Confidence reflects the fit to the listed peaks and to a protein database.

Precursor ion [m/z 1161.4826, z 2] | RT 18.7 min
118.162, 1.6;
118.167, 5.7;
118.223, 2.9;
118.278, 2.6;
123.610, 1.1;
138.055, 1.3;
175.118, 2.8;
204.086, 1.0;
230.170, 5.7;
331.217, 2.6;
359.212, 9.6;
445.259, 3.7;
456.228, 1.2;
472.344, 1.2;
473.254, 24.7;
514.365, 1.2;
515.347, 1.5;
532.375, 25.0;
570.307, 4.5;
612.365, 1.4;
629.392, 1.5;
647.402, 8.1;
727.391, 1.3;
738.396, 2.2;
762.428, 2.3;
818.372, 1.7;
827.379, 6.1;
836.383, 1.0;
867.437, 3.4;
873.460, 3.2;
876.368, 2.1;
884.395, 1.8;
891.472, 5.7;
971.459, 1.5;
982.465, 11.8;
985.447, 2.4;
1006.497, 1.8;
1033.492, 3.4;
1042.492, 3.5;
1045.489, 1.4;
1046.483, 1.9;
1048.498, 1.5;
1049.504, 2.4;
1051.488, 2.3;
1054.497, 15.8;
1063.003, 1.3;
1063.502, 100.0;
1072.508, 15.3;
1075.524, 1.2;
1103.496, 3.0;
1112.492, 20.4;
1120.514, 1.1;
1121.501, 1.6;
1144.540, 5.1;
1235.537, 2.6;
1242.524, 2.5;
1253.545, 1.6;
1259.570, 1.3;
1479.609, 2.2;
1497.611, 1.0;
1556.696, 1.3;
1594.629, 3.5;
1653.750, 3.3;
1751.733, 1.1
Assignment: [+229.1629]-ENPPAEDS[+79.9663]S[+79.9663]DEDDK[+229.1629]R (prob. 99%)
PTMs: a TMT 6/10/11-plex tag on the N-terminus, phosphorylation on S8, phosphorylation on S9 and a TMT 6/10/11-plex tag on K14; Calculated monoisotopic mass: 2320.9503 Da; Precursor error: +0.1 ppm; Explained intensity: 42%; Cleavages seen: 12 of 14; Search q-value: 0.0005; From protein: Dolichyl-diphosphooligosaccharide--protein glycosyltransferase subunit STT3B (stt3b, E7EZE2)
Matched peaks:
y1: 175.118
tag ion: 230.170
a1: 331.217
b1: 359.212
a2: 445.259
b2-NH3: 456.228
b2: 473.254
y2-H2O: 514.365
y2-NH3: 515.347
y2: 532.375
b3: 570.307
y3-H2O: 629.392
y3: 647.402
b5: 738.396
y4: 762.428
b6: 867.437
y5-H2O: 873.460
y13-H3PO4++: 876.368
y5: 891.472
b7: 982.465
y6: 1006.497
b8-H3PO4: 1051.488
y7-H3PO4: 1075.524
precursor-H3PO4++: 1112.492
y8-H3PO4: 1242.524
y13-H3PO4: 1751.733

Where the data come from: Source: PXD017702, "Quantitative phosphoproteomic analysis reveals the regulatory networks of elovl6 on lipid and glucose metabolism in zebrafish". The sample analysed here came from Danio rerio. Sample conditions: material: liver; extract: IMAC phosphopeptide enrichment; tmt mix: wild type and elovl6 knockout livers. The digestion used trypsin. The peptide ions were fragmented by HCD; the mass spectrometer was Q Exactive Plus.